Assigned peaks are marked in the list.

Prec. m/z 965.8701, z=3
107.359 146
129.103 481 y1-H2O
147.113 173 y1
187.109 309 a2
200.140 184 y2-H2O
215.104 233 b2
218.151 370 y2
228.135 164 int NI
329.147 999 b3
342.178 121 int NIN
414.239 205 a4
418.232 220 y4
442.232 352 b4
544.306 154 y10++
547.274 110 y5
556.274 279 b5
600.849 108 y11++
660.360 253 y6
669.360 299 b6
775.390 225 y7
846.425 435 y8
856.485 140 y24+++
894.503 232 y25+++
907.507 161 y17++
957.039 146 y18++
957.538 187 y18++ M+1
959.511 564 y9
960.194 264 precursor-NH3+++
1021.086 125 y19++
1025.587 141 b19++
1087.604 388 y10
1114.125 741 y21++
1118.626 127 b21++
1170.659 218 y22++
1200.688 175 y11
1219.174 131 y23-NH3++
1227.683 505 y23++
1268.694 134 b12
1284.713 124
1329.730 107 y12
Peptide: DVNINIGEKVSVLNAEIKLADIEAEAK (prob. 99%)
Chemical formula: C126H215N33O44; Bond coverage: 20 of 26; From protein: S-layer protein (slp, Q6M088); Measured neutral mass: 2894.588 Da; Order taken from the database: D1-V2, G7-E8, S11-V12, L13-A15, A24-E25

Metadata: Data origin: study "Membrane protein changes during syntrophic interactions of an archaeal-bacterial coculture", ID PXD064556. Organisms in this study: Nitratidesulfovibrio vulgaris str. Hildenborough and Methanococcus maripaludis S2. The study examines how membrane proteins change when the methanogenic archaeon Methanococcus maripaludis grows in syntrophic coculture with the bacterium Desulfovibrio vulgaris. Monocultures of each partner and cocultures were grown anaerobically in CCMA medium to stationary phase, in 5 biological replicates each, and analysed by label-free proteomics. Experimental condition: material: whole cells; medium: CCMA medium, anaerobic, 37 °C; time: stationary phase. The digest was prepared with trypsin. For these measurements the instrument was Orbitrap Exploris 480 and fragmentation was done by HCD.